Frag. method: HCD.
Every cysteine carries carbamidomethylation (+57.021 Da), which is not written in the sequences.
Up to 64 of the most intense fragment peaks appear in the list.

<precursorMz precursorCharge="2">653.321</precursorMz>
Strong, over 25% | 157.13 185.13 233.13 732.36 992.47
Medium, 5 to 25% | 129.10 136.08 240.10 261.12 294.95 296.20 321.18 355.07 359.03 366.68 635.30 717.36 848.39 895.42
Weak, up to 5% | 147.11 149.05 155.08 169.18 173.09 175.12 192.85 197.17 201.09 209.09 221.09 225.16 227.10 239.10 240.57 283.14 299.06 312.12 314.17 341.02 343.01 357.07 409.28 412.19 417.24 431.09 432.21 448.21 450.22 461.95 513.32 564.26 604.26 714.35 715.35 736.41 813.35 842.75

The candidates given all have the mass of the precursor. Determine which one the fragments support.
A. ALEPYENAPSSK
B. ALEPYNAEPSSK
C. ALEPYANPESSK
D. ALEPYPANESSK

D, peptide ALEPYPANESSK.

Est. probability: 99%
Interpreted peaks: y1-H2O 129.10, Imm-Y 136.08, y1 147.11, a2 157.13, b2 185.13, int(EP-H2O) 209.09, int(EP) 227.10, int(PY-CO) 233.13, int(PY) 261.12, int(PAN) 283.14, b3 314.17, y3 321.18, y7++ 366.68, int(PANE) 412.19, y4-H2O 432.21, y8++ 448.21, y4 450.22, y5 564.26, y6 635.30, y7-H2O 714.35, y7 732.36, y8 895.42, y9 992.47